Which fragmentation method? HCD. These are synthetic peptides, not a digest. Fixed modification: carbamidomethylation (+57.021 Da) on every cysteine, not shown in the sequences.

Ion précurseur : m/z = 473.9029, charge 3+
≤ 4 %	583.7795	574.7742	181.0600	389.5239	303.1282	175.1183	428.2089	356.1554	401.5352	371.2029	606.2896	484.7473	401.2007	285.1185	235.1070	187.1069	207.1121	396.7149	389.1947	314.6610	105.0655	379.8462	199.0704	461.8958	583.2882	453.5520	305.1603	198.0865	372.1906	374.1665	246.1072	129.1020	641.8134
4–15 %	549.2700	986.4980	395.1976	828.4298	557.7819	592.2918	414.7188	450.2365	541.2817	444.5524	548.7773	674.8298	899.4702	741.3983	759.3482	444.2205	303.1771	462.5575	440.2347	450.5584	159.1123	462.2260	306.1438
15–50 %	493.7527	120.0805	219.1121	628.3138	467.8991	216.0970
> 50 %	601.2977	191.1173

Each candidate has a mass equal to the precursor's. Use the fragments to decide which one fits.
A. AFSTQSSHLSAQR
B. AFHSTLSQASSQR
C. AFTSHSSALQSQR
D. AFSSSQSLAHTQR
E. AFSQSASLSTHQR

Option E, AFSQSASLSTHQR. Match counts for b and y ions: 7 for A, 5 for B, 5 for C, 8 for D and 19 for E.

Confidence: 0.99
Peak annotations: imm. F at 120.0805; y1 at 175.1183; a2 at 191.1173; internal SQ-H2O at 198.0865; internal FS-CO at 207.1121; internal SQ at 216.0970; b2 at 219.1121; internal FS at 235.1070; internal SAS at 246.1072; internal SQS-H2O at 285.1185; internal SQS at 303.1282; y2 at 303.1771; b3 at 306.1438; y5 2+ at 314.6610; y6 2+ at 371.2029; y10 3+ at 372.1906; internal SQSA at 374.1665; y11 3+ at 401.2007; y11 3+ iso1 at 401.5352; y7 2+ at 414.7188; y3 at 440.2347; y8 2+ at 450.2365; precursor-H2O 3+ at 467.8991; y9-H2O 2+ at 484.7473; y9 2+ at 493.7527; y4 at 541.2817; y10-H2O 2+ at 548.7773; y10-NH3 2+ at 549.2700; y10 2+ at 557.7819; y11-H2O 2+ at 592.2918; y11 2+ at 601.2977; y5 at 628.3138; y12 2+ at 674.8298; y6 at 741.3983; y7 at 828.4298; y8 at 899.4702; y9 at 986.4980